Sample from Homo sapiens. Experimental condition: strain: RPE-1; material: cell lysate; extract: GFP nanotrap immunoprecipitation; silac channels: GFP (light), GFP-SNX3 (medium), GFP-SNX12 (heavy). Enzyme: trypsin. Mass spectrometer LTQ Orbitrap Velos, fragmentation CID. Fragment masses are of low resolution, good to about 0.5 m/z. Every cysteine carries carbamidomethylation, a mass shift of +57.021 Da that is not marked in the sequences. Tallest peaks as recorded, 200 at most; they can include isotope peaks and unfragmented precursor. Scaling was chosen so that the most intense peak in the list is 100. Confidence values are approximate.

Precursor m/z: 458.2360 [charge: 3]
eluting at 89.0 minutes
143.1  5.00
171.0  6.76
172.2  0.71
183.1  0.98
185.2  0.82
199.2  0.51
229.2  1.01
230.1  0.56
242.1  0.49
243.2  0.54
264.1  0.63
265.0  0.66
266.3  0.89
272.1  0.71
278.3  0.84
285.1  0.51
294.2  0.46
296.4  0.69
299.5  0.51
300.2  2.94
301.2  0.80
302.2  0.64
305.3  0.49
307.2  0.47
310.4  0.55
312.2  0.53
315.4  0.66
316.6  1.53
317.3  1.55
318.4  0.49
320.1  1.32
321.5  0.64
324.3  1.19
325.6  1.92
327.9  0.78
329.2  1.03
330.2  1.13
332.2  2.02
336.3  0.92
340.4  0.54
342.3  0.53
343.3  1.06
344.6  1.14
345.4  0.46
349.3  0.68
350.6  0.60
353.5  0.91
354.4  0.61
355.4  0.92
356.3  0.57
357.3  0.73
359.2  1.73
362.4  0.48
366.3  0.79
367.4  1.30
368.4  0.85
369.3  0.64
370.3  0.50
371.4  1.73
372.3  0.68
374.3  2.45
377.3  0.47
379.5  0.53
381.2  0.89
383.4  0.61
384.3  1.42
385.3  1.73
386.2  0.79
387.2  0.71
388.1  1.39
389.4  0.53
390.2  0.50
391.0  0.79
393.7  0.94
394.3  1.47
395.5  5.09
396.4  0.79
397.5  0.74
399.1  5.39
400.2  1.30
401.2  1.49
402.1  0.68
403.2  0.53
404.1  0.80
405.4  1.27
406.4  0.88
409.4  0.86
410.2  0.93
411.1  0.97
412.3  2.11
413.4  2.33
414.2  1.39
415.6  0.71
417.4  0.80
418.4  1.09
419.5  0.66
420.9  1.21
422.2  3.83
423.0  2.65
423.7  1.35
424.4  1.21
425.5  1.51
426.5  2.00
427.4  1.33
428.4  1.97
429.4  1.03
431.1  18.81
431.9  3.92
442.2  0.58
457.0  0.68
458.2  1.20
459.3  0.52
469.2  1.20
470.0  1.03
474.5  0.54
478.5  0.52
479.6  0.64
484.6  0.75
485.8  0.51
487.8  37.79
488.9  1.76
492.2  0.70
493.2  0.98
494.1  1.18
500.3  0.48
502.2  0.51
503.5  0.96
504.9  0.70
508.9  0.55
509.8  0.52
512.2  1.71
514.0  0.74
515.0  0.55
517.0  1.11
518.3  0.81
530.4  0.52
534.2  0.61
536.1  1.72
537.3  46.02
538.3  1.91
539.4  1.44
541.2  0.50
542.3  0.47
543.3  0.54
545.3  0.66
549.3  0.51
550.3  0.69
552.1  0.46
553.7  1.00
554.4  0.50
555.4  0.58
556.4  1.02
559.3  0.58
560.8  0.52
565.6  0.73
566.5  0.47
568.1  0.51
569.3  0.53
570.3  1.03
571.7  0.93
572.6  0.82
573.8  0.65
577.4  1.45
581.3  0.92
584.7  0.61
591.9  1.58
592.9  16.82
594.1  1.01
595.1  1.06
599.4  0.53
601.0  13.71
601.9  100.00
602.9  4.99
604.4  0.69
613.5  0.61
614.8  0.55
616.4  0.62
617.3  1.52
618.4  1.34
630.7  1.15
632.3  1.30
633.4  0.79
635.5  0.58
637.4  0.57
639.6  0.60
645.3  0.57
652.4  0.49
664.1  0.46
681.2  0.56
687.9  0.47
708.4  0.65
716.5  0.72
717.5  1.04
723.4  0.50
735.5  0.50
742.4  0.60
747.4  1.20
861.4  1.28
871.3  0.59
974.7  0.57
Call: GLEVINDYHFR[+10.0083]
Match confidence: 99%
Next best: none close
Mods: a heavy SILAC label on R11
Calculated monoisotopic mass: 1371.6811 Da
Precursor error: +3.7 ppm
Matched intensity: 57%
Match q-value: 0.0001
Precursor neutral mass: 1371.686 Da
Stretches of unproven order: G1-L2, D7-H9, F10-R11
Fragment assignments: y2+ at 332.2; y5++ at 374.3; y6++ at 431.1; y7++ at 487.8; y8++ at 537.3; y9++ at 601.9; b2+ at 171.0; b3+ at 300.2; b4+ at 399.1; y6-H2O++ at 422.2; y9-H2O++ at 592.9; a2+ at 143.1; b4+ M+1 at 400.2